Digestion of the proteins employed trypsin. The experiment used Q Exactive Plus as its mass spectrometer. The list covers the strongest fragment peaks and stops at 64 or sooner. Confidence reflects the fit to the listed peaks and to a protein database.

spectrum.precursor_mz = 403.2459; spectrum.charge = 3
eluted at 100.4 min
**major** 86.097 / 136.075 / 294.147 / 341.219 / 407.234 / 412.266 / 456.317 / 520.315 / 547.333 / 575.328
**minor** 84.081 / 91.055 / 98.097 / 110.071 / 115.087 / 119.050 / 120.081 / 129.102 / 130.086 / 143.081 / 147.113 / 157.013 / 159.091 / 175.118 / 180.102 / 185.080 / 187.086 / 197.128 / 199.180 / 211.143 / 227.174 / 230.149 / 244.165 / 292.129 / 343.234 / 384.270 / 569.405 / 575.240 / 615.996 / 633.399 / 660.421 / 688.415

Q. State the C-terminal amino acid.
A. It is lysine (K).

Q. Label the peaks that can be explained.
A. [(147.113, "y1"), (294.147, "y2"), (407.234, "y3"), (520.315, "y4"), (633.399, "y5"), (412.266, "b4"), (575.328, "b5"), (688.415, "b6"), (129.102, "y1-H2O"), (130.086, "y1-NH3"), (230.149, "y2-CH4SO"), (343.234, "y3-CH4SO"), (456.317, "y4-CH4SO"), (569.405, "y5-CH4SO"), (384.270, "a4"), (547.333, "a5"), (660.421, "a6"), (115.087, "int(AA-CO)"), (143.081, "int(AA)"), (199.180, "int(LL-CO)"), (227.174, "int(LL)"), (84.081, "Imm-K-NH3"), (86.097, "Imm-L/I"), (136.075, "Imm-Y")]

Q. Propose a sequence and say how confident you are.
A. RLAAYLLLM[Oxidation]K
Confidence: 0.99
Other contenders: -